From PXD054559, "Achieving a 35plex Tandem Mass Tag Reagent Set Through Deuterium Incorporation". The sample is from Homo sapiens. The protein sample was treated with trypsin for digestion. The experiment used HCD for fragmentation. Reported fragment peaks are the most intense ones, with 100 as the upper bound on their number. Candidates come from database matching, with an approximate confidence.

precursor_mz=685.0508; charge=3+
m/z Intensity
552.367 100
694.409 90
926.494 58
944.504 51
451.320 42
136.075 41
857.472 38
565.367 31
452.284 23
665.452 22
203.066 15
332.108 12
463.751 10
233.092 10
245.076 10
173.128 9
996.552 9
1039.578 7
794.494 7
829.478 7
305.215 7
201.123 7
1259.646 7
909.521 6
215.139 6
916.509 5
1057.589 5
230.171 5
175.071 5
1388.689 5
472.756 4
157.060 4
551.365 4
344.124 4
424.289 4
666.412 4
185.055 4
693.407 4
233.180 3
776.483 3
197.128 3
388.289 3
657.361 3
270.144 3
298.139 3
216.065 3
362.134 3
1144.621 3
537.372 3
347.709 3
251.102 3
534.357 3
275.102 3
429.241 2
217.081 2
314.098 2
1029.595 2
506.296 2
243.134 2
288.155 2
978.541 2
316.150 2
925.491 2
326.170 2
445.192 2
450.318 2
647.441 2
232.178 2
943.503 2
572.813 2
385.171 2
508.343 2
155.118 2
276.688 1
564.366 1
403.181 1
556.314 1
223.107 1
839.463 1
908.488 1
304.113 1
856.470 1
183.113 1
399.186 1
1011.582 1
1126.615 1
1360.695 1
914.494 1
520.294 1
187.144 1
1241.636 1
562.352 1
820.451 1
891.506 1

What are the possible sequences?
(tmtpro)-FLEYSISDEITK(tmtpro)
Chance of being right: 99%
Alternatives: none close

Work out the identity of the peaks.
451.320: y1
552.367: y2
276.688: y2 2+
665.452: y3
794.494: y4
909.521: y5
996.552: y6
452.284: b1
565.367: b2
694.409: b3
857.472: b4
944.504: b5
1057.589: b6
1144.621: b7
1259.646: b8
1388.689: b9
534.357: y2-H2O
647.441: y3-H2O
776.483: y4-H2O
891.506: y5-H2O
978.541: y6-H2O
839.463: b4-H2O
926.494: b5-H2O
1039.578: b6-H2O
1126.615: b7-H2O
1241.636: b8-H2O
424.289: a1
537.372: a2
666.412: a3
829.478: a4
916.509: a5
1029.595: a6
1360.695: a9
173.128: internal-SI-CO
175.071: internal-SD-CO
183.113: internal-SI-H2O
185.055: internal-SD-H2O
187.144: internal-IT-CO
197.128: internal-IT-H2O
201.123: internal-SI
203.066: internal-SD
215.139: internal-IT
217.081: internal-DE-CO
223.107: internal-YS-CO
233.092: internal-YS-H2O
243.134: internal-LE
245.076: internal-DE
251.102: internal-YS
270.144: internal-SIS-H2O
288.155: internal-SIS
298.139: internal-ISD-H2O
314.098: internal-SDE-H2O
316.150: internal-ISD
332.108: internal-SDE
403.181: internal-SISD
445.192: internal-ISDE
136.075: imm Y
305.215: tag ion

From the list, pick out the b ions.
b1, b2, b3, b4, b5, b6, b7, b8 and b9.